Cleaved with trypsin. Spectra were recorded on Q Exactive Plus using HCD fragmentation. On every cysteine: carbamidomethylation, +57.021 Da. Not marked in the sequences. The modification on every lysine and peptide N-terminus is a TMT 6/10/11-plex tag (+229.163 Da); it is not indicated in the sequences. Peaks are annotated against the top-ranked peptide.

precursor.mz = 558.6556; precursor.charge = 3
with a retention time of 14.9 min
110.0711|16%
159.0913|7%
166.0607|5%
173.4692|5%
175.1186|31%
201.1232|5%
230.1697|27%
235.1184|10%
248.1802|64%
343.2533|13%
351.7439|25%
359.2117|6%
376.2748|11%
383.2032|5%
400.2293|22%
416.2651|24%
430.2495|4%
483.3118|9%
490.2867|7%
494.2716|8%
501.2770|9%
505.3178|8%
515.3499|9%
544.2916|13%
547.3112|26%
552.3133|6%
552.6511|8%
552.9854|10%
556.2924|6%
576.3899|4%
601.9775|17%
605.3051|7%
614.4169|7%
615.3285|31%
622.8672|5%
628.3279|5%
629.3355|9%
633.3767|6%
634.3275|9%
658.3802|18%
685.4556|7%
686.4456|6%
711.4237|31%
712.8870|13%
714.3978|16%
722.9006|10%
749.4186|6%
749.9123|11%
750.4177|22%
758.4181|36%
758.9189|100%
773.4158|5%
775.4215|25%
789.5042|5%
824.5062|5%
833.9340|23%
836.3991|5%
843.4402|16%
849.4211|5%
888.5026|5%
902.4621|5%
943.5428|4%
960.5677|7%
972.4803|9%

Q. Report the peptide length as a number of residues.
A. The peptide is 11 residues long.

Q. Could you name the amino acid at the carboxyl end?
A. Arginine, written R.

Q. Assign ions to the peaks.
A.
175.1186 y1
230.1697 intact tag
351.7439 y4++
359.2117 b1
416.2651 y5++
430.2495 b2
515.3499 y2-NH3
544.2916 b3
552.6511 precursor-H2O+++
552.9854 precursor-NH3+++
614.4169 y3-NH3
615.3285 b4
658.3802 y10++
685.4556 y4-NH3
714.3978 b5
843.4402 b6
943.5428 y6-NH3
960.5677 y6
972.4803 b7

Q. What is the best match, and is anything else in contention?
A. EANAVEEAVKR - almost certain, 99%

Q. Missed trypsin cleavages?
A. Yes, 1; the enzyme did not cut after K10.

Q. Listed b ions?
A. b1, b2, b3, b4, b5, b6 and b7.

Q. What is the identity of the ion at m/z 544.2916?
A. Identity of m/z 544.2916: b3 - the first 3 residues (EAN), charge 1+.